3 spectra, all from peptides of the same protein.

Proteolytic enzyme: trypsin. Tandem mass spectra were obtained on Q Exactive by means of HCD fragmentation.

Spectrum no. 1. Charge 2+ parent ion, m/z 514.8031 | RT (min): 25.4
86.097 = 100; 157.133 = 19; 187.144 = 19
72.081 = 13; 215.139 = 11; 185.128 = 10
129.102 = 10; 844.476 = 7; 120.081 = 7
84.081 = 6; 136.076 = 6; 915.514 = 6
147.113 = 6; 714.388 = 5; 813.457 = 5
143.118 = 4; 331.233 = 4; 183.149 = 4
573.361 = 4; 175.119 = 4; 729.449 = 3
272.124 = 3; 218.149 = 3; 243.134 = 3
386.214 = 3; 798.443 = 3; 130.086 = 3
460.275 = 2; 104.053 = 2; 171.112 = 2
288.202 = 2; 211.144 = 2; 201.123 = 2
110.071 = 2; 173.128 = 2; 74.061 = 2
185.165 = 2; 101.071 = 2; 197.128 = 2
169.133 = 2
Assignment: IADGVLELAK
Chance of being right: 0.99
Marked peaks: {"imm. L/I": 86.097, "a2+": 157.133, "imm. V": 72.081, "internal LE-CO": 215.139, "b2+": 185.128, "y1-H2O+": 129.102, "y8+": 844.476, "imm. K-NH3": 84.081, "y9+": 915.514, "y1+": 147.113, "y3+": 331.233, "y5+": 573.361, "y7+": 729.449, "internal DGV": 272.124, "y2+": 218.149, "internal LE": 243.134, "y1-NH3+": 130.086, "y4+": 460.275, "y2-NH3+": 201.123}

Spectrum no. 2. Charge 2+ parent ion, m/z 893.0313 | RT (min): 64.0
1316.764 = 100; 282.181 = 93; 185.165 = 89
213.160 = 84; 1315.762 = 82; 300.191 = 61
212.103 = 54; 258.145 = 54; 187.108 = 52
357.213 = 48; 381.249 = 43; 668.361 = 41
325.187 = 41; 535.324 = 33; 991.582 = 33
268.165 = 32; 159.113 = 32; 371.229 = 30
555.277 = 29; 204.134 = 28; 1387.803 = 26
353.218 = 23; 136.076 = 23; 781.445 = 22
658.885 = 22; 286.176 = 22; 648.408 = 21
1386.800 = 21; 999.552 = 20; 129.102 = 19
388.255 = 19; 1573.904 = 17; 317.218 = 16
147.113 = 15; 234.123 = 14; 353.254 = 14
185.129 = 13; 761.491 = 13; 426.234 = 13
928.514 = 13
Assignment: IVSVAPNITEIIFALGK
Chance of being right: 0.99
Marked peaks: {"y12+ iso1": 1316.764, "b3-H2O+": 282.181, "a2+": 185.165, "b2+": 213.160, "y12+": 1315.762, "b3+": 300.191, "internal PN": 212.103, "internal SVA": 258.145, "y2-NH3+": 187.108, "internal VSVA": 357.213, "b4-H2O+": 381.249, "internal PNITEI": 668.361, "internal PNI": 325.187, "y5+": 535.324, "y9+": 991.582, "internal VAP": 268.165, "y4-NH3+": 371.229, "internal PNITE": 555.277, "y2+": 204.134, "y13+ iso1": 1387.803, "internal VSV": 286.176, "y6+": 648.408, "y13+": 1386.800, "y1-H2O+": 129.102, "y4+": 388.255, "y3+": 317.218, "y1+": 147.113, "internal AL": 185.129, "y7+": 761.491, "internal PNIT": 426.234}

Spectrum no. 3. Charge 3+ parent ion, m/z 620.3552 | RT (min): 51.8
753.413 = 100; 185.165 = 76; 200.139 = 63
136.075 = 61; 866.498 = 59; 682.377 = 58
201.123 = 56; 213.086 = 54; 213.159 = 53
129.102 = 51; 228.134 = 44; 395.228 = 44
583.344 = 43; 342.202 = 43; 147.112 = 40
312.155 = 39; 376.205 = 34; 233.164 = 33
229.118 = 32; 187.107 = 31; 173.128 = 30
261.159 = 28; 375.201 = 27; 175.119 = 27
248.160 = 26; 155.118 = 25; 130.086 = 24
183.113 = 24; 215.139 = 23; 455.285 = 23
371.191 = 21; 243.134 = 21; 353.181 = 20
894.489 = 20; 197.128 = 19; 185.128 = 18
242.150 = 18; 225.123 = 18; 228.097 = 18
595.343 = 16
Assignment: IVELQPDVVIASSIFTK
Chance of being right: 0.99
Marked peaks: {"y7+": 753.413, "a2+": 185.165, "y8+": 866.498, "y6+": 682.377, "internal SI": 201.123, "internal PD": 213.086, "b2+": 213.159, "y1-H2O+": 129.102, "y3+": 395.228, "b5+": 583.344, "b3+": 342.202, "y1+": 147.112, "internal PDV": 312.155, "internal IF-CO": 233.164, "internal VE": 229.118, "internal SI-CO": 173.128, "internal IF": 261.159, "y2+": 248.160, "y1-NH3+": 130.086, "internal SI-H2O": 183.113, "internal EL-CO": 215.139, "b4+": 455.285, "internal ELQ": 371.191, "internal EL": 243.134, "internal ELQ-H2O": 353.181, "b8+": 894.489, "internal IA": 185.128, "internal LQ": 242.150, "internal EL-H2O": 225.123, "y5+": 595.343}

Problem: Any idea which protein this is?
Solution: Periplasmic binding protein (Cthe_1754, A3DG96, Acetivibrio thermocellus).

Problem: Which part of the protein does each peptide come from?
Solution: IVSVAPNITEIIFALGK (69-85), IVELQPDVVIASSIFTK (119-135), IADGVLELAK (301-310).

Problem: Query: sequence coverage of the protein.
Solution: Coverage: 44 of 318 residues, 14%.